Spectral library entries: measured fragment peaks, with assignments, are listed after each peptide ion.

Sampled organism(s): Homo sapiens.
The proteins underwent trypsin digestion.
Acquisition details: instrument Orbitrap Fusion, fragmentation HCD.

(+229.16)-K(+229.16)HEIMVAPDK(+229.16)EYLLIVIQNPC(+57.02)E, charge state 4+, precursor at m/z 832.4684
101.071	3	Imm-Q
136.076	4	Imm-Y
173.459	10	?
230.096	11	int. PC(+57.02)-CO
230.170	5	tag ion
242.150	4	int. IQ
243.109	5	int. QN
248.181	5	?
258.091	22	int. PC(+57.02)
288.203	9	?
290.081	4	y2-H2O
308.091	21	y2
376.275	4	?
387.132	4	y3-H2O
405.144	67	y3
427.269	7	b3++
483.811	7	b4++
519.187	9	y4
549.331	12	b5++
564.985	5	?
596.379	4	?
598.866	15	b6++
614.408	6	?
634.385	23	b7++
653.895	5	?
656.053	8	b11+++
688.364	9	?
710.407	15	b12+++
717.924	5	?
740.426	4	b9++
747.766	5	?
748.102	44	b13+++
781.954	4	?
785.464	15	?
785.797	100	b14+++
791.699	4	?
791.948	6	?
803.389	5	?
814.161	6	?
823.158	14	?
823.492	80	b15+++
846.476	8	?
856.183	5	?
856.514	38	b16+++
881.993	11	?
894.548	4	?
917.430	11	?
917.511	24	?
918.418	6	?
974.054	10	?
974.554	13	?
1016.502	6	?
1023.587	3	?
1065.108	4	b12++
1081.098	5	?
1121.649	9	b13++
1178.191	16	b14++
1201.703	4	?
1214.562	4	?
1234.734	13	b15++
1267.760	4	b7
1279.566	4	?
1284.268	11	b16++
1300.771	4	?
Match confidence: firm

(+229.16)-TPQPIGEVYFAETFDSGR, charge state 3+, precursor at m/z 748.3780
102.055	8	Imm-E
110.071	12	?
115.086	7	?
120.081	23	Imm-F
136.076	32	Imm-Y
159.091	7	?
173.451	10	?
173.461	52	?
175.119	9	y1
183.149	22	?
226.119	25	int. PQ
230.170	39	tag ion
248.181	41	?
268.165	8	int. PIG
278.668	10	?
283.143	9	?
319.172	29	y3
325.187	8	?
327.195	15	?
331.217	15	b1
369.739	11	?
376.276	33	?
383.736	17	?
397.208	13	int. PIGE
412.247	10	?
434.198	8	y4
473.328	9	?
476.769	8	?
489.360	10	?
528.334	7	a3
556.329	100	b3
559.330	11	?
581.268	10	y5
604.389	13	?
608.368	18	?
658.399	12	?
660.315	21	?
682.315	20	y6
717.471	12	?
721.392	7	?
730.403	12	?
745.403	8	?
766.467	17	b5
773.400	8	?
787.440	61	?
793.349	7	y7-H2O
811.361	18	y7
823.485	10	b6
831.443	15	?
881.963	32	?
882.386	39	y8
886.509	36	?
924.528	10	?
931.496	18	?
944.600	7	?
950.808	8	?
952.531	64	b7
1029.464	44	y9
1043.562	8	?
1044.059	15	?
1051.598	26	b8
1192.526	45	y10
1214.655	13	b9
1477.656	19	y13
Match confidence: firm

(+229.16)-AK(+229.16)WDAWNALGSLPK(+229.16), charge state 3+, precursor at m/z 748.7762
159.091	4	Imm-W
173.455	38	?
173.465	9	?
230.170	16	tag ion
237.168	6	y2++
248.180	3	?
329.736	3	b2++
376.276	14	y1
404.521	3	?
404.555	4	?
473.289	3	?
473.328	100	y2
480.289	52	b4++
515.807	15	b5++
569.809	3	?
586.415	10	y3
594.850	14	?
608.848	15	b6++
617.363	3	?
619.306	3	?
638.370	4	?
651.870	4	?
652.376	4	?
657.859	2	?
665.369	4	?
665.870	68	b7++
673.445	13	y4
687.393	12	?
693.881	3	?
700.888	3	y11++
701.388	67	b8++
730.467	51	y5
735.419	3	?
742.768	3	parent-H2O+++
743.105	16	parent-NH3+++
757.932	21	b9++
777.930	2	b10-NH3++
786.440	12	b10++
786.942	15	b10++ 13C
799.411	3	?
815.959	7	?
820.955	13	b11-H2O++
821.453	16	b11-H2O++ 13C
829.956	15	b11++
843.551	22	y6
857.004	3	?
873.005	3	?
877.492	8	b12-H2O++
886.504	4	b12++
887.002	6	b12++ 13C
914.586	11	y7
959.577	9	b4
1008.573	3	?
1028.632	8	y8
1030.614	5	b5
1035.585	3	?
1036.588	4	?
1044.107	9	?
1141.578	3	?
1216.682	4	b6
1285.747	6	y10
1330.727	4	b7
1401.764	4	b8
1928.583	5	?
Match confidence: firm

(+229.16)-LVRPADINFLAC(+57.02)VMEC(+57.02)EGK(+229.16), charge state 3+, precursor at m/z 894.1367
120.081	10	Imm-F
173.459	31	?
175.118	7	?
230.170	33	tag ion
232.111	7	int. C(+57.02)V-CO
260.106	8	int. C(+57.02)V
343.254	8	b1
376.275	19	y1
416.249	14	?
433.297	51	y2
441.273	32	b6++
529.334	14	?
554.838	26	b8++
562.340	30	y3
614.375	35	?
619.860	6	b9-NH3++
628.372	62	b9++
642.419	15	?
643.422	17	?
670.918	16	?
684.914	68	b10++
720.433	69	b11++
722.372	62	y4
728.945	6	?
754.943	45	?
786.450	43	?
789.488	15	?
790.490	24	?
800.448	65	b12++
804.479	22	?
833.399	10	y5-H2O
835.986	10	?
849.982	22	b13++
851.413	55	y5
881.540	16	b6
888.467	7	parent-NH3+++
900.462	7	?
915.504	14	b14++
980.023	18	b15++
982.453	100	y6
996.512	16	?
997.513	38	?
1081.521	34	y7
1108.669	14	b8
1144.583	12	?
1227.749	13	?
1241.553	33	y8
1255.751	12	?
1258.664	11	?
1262.141	15	?
1312.590	36	y9
1340.824	7	a10
1368.820	11	b10
1370.755	7	?
1371.751	10	?
1411.869	9	a11
1425.673	7	y10
1439.856	23	b11
1508.876	7	?
1571.886	8	a12
1599.882	6	b12
1628.866	7	?
1629.875	13	?
1670.959	7	?
Match confidence: firm

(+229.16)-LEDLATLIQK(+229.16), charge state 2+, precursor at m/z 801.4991
110.071	19	?
120.081	47	?
136.075	12	?
156.076	10	?
173.454	41	?
173.463	35	?
175.119	11	?
176.159	11	?
198.076	10	?
230.170	94	tag ion
248.181	66	?
315.260	18	a1
343.255	28	b1
363.119	35	?
376.275	65	y1
466.240	26	?
472.297	19	b2
473.328	48	?
494.160	12	?
504.334	55	y2
506.318	26	?
573.349	21	?
574.375	10	?
587.324	100	b3
593.397	15	?
617.419	38	y3
621.324	9	?
621.823	9	?
629.887	20	?
698.717	9	?
700.408	31	b4
706.484	22	?
730.502	14	y4
731.429	20	?
768.765	19	?
769.435	21	?
771.445	30	b5
775.469	9	?
792.492	15	parent-H2O++
793.002	19	?
830.498	12	?
831.553	32	y5
847.526	12	?
872.493	34	b6
902.587	33	y6
967.562	9	b7-H2O
968.566	10	b7-H2O 13C
970.035	16	?
985.578	36	b7
1015.672	50	y7
1047.575	10	?
1079.062	11	?
1098.663	35	b8
1124.087	12	?
1125.584	15	?
1130.693	24	y8
1226.716	21	b9
1236.695	13	?
1259.740	21	y9
1372.821	13	?
1426.842	12	?
1428.838	10	?
1443.859	40	?
1444.860	76	?
Match confidence: firm